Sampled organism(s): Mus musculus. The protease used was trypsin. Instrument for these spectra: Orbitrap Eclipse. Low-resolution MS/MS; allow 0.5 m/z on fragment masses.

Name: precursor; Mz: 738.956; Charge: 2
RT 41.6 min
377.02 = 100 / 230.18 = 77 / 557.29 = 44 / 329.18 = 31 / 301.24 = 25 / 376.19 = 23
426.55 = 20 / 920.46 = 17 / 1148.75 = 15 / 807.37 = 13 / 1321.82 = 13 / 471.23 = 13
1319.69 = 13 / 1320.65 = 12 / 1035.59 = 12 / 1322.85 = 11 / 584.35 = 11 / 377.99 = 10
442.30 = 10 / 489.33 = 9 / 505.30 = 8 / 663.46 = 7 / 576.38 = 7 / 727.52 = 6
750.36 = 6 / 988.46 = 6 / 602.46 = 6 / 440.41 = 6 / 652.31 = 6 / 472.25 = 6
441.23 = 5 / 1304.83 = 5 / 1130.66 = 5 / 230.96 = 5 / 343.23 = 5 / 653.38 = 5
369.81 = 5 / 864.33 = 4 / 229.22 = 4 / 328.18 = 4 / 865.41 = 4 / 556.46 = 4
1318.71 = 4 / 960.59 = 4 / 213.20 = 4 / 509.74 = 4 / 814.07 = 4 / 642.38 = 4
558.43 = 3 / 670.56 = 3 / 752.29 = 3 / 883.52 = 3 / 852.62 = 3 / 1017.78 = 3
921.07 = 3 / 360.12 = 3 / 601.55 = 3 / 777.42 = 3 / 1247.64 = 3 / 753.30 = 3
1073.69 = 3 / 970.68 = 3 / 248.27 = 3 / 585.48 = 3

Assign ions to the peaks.
301.24: a1
329.18: b1
376.19: y1
442.30: b2
471.23: y2-H2O
489.33: y2
557.29: b3
576.38: y3
642.38: a4
652.31: b4-H2O
663.46: y4
670.56: b4
727.52: b5
750.36: y5
807.37: y6
883.52: b7-H2O
920.46: y7
960.59: a8
988.46: b8
1035.59: y8
1073.69: a9
1130.66: y9-H2O
1148.75: y9

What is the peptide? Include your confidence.
(+229.16)-VLDLGSSSLK(+229.16) (99%)

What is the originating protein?
Ras-related protein Rab-17 (Rab17, P35292), residues 59 to 68.